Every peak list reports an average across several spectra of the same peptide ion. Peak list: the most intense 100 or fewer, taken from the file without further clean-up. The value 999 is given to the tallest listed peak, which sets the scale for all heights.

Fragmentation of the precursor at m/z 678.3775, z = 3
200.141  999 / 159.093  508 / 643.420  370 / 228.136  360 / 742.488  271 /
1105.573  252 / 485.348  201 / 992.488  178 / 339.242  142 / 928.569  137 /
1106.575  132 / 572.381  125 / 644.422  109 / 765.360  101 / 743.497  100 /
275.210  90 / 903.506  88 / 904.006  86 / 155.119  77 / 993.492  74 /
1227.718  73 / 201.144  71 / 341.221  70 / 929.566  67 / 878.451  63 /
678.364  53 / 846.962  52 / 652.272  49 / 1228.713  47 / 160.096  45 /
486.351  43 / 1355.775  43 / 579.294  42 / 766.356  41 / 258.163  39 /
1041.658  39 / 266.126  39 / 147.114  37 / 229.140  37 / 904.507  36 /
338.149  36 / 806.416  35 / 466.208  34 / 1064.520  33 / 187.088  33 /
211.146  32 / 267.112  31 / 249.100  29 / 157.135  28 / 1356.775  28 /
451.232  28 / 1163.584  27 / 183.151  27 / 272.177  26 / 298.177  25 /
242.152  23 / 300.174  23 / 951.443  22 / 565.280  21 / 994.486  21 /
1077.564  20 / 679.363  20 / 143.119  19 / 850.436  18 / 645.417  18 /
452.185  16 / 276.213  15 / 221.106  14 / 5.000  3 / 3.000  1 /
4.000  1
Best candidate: [Carbamidomethyl]-GLIAEHQGELWVASPLKK - 99%
Modifications: carbamidomethylation on the N-terminus | Chemical formula: C93H149N25O26 | Calculated mass: 2032.1106 Da | Intensity explained: 88% | Source protein: Nitrite reductase (NADH) small subunit (nirD, P0A9I8) | Residues: 57-74 | Residues whose order the peaks leave open: G1-L2, A4-H6, G8-E9, P15-L16
Fragment ions:
  147.114 y1
  159.093 imm(W)
  160.096 imm(W) 13C
  183.151 internal PL-CO
  200.141 a2
  201.144 a2 13C
  211.146 internal PL
  228.136 b2
  229.140 b2 13C
  249.100 internal EH-H2O
  266.126 internal HQ
  267.112 internal EH
  272.177 internal LW-CO
  275.210 y2
  276.213 y2 13C
  298.177 internal SPL
  300.174 internal LW
  338.149 internal AEH
  339.242 internal PLK
  341.221 b3
  451.232 internal IAEH
  452.185 internal EHQG
  466.208 internal AEHQ
  485.348 y4
  486.351 y4 13C
  572.381 y5
  643.420 y6
  644.422 y6 13C
  645.417 y6 13C2
  742.488 y7
  743.497 y7 13C
  806.416 b7
  846.962 y15++
  903.506 y16++
  904.006 y16++ 13C
  904.507 y16++ 13C2
  928.569 y8
  929.566 y8 13C
  992.488 b9
  993.492 b9 13C
  994.486 b9 13C2
  1041.658 y9
  1077.564 a10
  1105.573 b10
  1106.575 b10 13C
  1227.718 y11
  1228.713 y11 13C
  1355.775 y12
  1356.775 y12 13C

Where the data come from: Sample origin: Escherichia coli. Fragmentation used: HCD.